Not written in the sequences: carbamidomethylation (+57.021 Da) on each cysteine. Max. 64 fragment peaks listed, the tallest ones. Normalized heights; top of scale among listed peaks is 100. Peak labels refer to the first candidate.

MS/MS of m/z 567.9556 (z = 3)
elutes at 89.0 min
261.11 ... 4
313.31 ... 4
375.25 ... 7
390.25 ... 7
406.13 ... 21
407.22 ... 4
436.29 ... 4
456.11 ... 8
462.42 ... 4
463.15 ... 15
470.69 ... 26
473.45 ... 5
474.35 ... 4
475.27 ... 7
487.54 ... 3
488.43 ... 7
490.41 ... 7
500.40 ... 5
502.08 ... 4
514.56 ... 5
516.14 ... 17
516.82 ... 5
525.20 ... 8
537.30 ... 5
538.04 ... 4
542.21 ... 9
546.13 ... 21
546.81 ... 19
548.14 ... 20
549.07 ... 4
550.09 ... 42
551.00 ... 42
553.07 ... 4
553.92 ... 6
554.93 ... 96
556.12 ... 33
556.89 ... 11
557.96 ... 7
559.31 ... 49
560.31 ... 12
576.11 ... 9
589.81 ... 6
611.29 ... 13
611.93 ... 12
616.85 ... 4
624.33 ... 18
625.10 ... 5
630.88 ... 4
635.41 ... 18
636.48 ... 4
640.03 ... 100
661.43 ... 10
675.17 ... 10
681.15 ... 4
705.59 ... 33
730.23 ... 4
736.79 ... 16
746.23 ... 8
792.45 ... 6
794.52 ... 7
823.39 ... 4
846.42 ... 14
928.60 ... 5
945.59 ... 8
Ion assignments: y3 375.25, y4 488.43, y5 635.41, y7 823.39, y8^2 490.41, y9^2 554.93, y10^2 611.29, y11^2 640.03, y12^2 705.59, y12^3 470.69, b3-H2O 406.13, b4-H2O 463.15, b5-H2O 576.11, b3-H2O 13C 407.22, y5 13C 636.48
Hits: {"EYMGIERSTFLIDK": "99%"}
PTMs: none
Formula: C76H120N18O24S
Calculated mass: 1700.8444 Da
Precursor error: +0.4 ppm
Explained intensity: 41%
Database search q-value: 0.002
Protein: Peroxiredoxin Bcp (ygaF, Q796Y8)
Residues: 114-127
Neutral mass: 1700.845 Da
Order taken from the database: E1-Y2, S8-T9, I12-K14

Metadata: Organism of origin: Bacillus subtilis subsp. subtilis str. 168. Sample details: strain: 168 trp+; material: cells; extract: Lys-C digest; method: LTQ Orbitrap Elite, CID. Fragmentation method: CID. The fragment scans are low resolution (about ±0.5 m/z).